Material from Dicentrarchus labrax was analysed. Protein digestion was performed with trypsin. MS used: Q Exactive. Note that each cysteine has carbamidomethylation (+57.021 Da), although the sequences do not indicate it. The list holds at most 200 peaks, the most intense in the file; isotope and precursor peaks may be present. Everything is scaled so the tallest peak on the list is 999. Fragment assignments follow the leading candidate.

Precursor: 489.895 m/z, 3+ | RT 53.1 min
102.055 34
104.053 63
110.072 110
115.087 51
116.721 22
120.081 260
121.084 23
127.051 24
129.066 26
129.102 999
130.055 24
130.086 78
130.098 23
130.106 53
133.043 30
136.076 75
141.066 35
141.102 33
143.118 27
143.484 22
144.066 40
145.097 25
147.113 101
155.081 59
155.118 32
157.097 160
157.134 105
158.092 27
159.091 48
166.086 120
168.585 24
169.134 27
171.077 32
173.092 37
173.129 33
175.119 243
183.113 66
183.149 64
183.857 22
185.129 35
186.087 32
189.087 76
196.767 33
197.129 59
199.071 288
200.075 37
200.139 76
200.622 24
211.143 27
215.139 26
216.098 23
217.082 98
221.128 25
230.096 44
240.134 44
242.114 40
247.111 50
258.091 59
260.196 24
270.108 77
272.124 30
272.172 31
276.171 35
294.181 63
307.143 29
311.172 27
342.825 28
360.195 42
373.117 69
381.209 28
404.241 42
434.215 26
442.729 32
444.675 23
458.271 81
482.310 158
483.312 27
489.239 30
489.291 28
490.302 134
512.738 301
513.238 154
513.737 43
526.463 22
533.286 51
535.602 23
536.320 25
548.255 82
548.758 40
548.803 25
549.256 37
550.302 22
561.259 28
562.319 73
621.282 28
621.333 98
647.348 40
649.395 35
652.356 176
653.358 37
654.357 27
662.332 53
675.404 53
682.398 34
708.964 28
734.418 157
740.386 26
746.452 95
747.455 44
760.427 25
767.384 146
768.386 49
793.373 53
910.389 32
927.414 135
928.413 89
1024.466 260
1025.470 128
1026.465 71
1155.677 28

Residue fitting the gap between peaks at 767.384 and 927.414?
The peaks are 160.030 apart, matching cysteine (C) with carbamidomethylation with residue mass 160.031.

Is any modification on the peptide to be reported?
Negative.

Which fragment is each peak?
| m/z | ion |
|---|---|
| 175.119 | y1 |
| 652.356 | y4 |
| 767.384 | y5 |
| 927.414 | y6 |
| 1024.466 | y7 |
| 512.738 | y7++ |
| 548.255 | y8++ |
| 157.097 | b2 |
| 272.124 | b3 |
| 158.092 | y1-NH3 |
| 910.389 | y6-NH3 |
| 129.102 | a2 |
| 373.117 | int(PCD) |
| 133.043 | C(cam) immonium |
| 136.076 | Y immonium |
| 159.091 | W immonium |
| 513.238 | y7++ iso1 |
| 513.737 | y7++ iso2 |
| 548.758 | y8++ iso1 |
| 549.256 | y8++ iso2 |
| 653.358 | y4 iso1 |
| 654.357 | y4 iso2 |
| 768.386 | y5 iso1 |
| 928.413 | y6 iso1 |
| 1025.470 | y7 iso1 |
| 1026.465 | y7 iso2 |

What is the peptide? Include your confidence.
GVDTAPCDWYKR
Match confidence: confident, 99%
Close rivals: none

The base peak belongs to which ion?
You are looking at a2 at m/z 129.102, which corresponds to the first 2 residues (GV), charge 1+, minus CO.

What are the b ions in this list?
b2 and b3.

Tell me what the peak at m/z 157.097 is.
The ion b2 accounts for m/z 157.097: the first 2 residues (GV), charge 1+.

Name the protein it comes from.
Cytochrome c oxidase subunit (CX6B1, E6ZGT4), residues 48 to 59.